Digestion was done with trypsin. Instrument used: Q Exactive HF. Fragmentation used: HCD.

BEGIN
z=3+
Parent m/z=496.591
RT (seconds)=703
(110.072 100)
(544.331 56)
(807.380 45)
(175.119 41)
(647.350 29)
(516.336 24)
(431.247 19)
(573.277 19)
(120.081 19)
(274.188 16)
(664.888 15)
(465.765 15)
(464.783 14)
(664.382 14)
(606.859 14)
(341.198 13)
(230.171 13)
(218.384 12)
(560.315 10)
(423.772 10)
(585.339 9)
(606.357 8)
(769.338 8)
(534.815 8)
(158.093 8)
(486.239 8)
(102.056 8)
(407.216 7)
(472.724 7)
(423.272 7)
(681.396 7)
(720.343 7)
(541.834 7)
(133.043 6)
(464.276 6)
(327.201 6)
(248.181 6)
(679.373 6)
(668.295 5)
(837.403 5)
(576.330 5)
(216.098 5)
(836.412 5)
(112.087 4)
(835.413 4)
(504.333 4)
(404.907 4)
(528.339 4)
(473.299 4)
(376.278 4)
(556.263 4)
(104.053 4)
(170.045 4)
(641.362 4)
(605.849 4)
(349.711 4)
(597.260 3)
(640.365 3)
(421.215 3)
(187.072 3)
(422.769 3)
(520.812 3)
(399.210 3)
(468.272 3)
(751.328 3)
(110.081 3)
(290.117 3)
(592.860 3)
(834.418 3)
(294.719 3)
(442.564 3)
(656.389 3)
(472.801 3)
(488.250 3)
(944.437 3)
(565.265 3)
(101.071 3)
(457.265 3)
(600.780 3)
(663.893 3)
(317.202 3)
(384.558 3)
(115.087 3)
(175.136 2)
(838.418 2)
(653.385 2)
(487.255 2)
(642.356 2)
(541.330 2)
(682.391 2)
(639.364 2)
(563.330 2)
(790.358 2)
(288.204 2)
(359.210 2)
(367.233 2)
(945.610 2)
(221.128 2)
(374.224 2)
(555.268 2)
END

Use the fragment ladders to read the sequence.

Precursor record: m/z 496.591 | charge 3+ | neutral mass 1486.751 Da.

Here is the y series, read from the C-terminus and starting from water plus a proton (19.018):
y1 175.119: +156.101 = R
y2 288.204: +113.085 = L/I
y ion 560.315: +272.111 = an unassigned stretch
y ion 647.350: +87.035 = S
y ion 807.380: +160.030 = C(+57.02)
y ion 944.437: +137.057 = H
Difference between MH+ and the last y ion: 543.32 = an unassigned stretch

b ladder from the N-terminus, baseline proton = 1.007:
b1 317.202: +316.195 = S with the terminal +229.16
b2 374.224: +57.022 = G
b3 431.247: +57.023 = G
b4 544.331: +113.084 = L/I
b5 681.396: +137.065 = H

So far the sequence reads [+229.1629]-SGGLHC[+57.0215]S{272.111}LR, with masses in place of the unread parts. Any L could be I.

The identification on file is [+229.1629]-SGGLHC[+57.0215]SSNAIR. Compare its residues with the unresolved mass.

SNA weighs 272.112, for the gap of 272.111.
The whole peptide comes to 1486.751 Da, against 1486.751 measured.

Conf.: firm
Peak annotations: imm. H (110.072) | b4 (544.331) | y7 (807.380) | y1 (175.119) | y6 (647.350) | a4 (516.336) | b3 (431.247) | b5²⁺ (341.198) | tag ion (230.171) | y5 (560.315) | y1-NH3 (158.093) | y8²⁺ (472.724) | b5 (681.396) | imm. C(cam) (133.043) | imm. R-NH3 (112.087) | b9-H2O²⁺ (556.263) | b6²⁺ (421.215) | y8 (944.437) | b9²⁺ (565.265) | b10²⁺ (600.780) | b1 (317.202) | y7-NH3 (790.358) | y2 (288.204) | b2 (374.224)